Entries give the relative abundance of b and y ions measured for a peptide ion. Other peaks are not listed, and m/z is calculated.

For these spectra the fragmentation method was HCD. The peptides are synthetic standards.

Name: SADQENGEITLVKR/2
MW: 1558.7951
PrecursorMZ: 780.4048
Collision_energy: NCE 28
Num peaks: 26
159.076 17 b2
175.119 34 y1
274.103 25 b3
303.214 42 y2
402.162 23 b4
402.282 33 y3
515.366 20 y4
531.205 31 b5
579.828 9 y10++
616.414 53 y5
643.857 56 y11++
645.247 10 b6
701.370 79 y12++
702.269 4 b7
729.498 44 y6
736.889 15 y13++
831.312 9 b8
858.541 17 y7
915.562 69 y8
944.396 9 b9
1029.605 100 y9
1045.443 5 b10
1158.648 58 y10
1257.596 6 b12
1286.706 7 y11
1401.733 7 y12

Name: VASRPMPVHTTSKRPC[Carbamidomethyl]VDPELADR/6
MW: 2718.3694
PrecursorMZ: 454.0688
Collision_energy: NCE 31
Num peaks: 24
171.113 9 b2
175.119 39 y1
181.095 7 y3++
237.637 4 y4++
258.145 2 b3
290.146 24 y2
321.673 2 b6++
361.183 100 y3
370.200 5 b7++
393.210 2 b11+++
474.267 71 y4
488.263 12 b9++
538.787 10 b10++
602.647 5 b16+++
603.310 10 y5
635.670 17 b17+++
642.339 11 b6
664.325 5 y11++
674.012 68 b18+++
700.362 6 y6
706.363 11 b19+++
739.392 10 b7
838.460 16 b8
1010.514 3 b18++

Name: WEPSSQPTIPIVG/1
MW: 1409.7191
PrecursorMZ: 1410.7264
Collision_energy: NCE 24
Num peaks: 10
385.245 7 y4
696.429 28 y7
715.305 10 b6
824.488 1 y8
913.405 4 b8
1026.489 100 b9
1095.604 24 y11
1123.542 1 b10
1236.626 8 b11
1335.694 11 b12

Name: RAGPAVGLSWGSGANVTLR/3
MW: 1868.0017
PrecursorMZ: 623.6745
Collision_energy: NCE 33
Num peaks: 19
175.119 30 y1
288.203 7 y2
305.177 9 b7++
389.251 15 y3
405.235 5 b9++
453.257 17 b5
488.319 8 y4
552.325 20 b6
602.362 19 y5
609.347 67 b7
673.399 8 y6
722.431 29 b8
730.421 39 y7
809.463 45 b9
817.453 45 y8
874.474 100 y9
995.542 6 b10
1060.553 21 y10
1147.585 12 y11